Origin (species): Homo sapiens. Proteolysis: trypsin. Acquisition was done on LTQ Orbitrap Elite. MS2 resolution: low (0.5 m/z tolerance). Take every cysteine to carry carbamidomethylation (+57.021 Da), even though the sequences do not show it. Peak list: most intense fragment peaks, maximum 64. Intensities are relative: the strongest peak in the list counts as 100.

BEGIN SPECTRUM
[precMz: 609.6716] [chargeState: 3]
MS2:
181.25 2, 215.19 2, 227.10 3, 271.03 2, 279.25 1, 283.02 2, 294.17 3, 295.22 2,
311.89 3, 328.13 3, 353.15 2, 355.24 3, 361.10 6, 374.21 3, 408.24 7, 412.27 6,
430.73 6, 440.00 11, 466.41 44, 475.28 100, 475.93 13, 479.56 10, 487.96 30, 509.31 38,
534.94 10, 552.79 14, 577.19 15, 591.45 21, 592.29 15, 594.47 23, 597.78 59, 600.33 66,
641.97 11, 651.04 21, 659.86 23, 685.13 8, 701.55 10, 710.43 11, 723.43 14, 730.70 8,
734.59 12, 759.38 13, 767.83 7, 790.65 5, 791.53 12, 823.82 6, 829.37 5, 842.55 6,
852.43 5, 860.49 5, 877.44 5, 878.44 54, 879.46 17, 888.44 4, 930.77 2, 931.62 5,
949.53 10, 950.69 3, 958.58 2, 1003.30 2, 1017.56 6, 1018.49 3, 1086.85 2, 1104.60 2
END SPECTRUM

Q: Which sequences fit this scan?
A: LR(+6)LESEGSPETLTNLR(+6) (very strong, 99%)

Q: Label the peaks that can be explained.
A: 294.17: y2 | 311.89: y5^2+ | 408.24: y3 | 430.73: b8-H2O^2+ | 440.00: b8^2+ | 466.41: y8-H2O^2+ | 475.28: y8^2+ | 487.96: b9^2+ | 509.31: y4 | 552.79: b10^2+ | 594.47: b11-H2O^2+ | 651.04: b12-H2O^2+ | 659.86: b12^2+ | 701.55: b13-H2O^2+ | 710.43: b13^2+ | 723.43: y6 | 791.53: b7 | 852.43: y7 | 860.49: b8-H2O | 878.44: b8 | 879.46: b8 iso1 | 949.53: y8 | 950.69: y8 iso1 | 1104.60: b10

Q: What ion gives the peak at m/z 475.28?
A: The identity of the m/z 475.28 peak is y8^2+: the last 8 residues (PETLTNLR), charge 2+.

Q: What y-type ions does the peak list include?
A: y2, y3, y4, y5, y6, y7 and y8.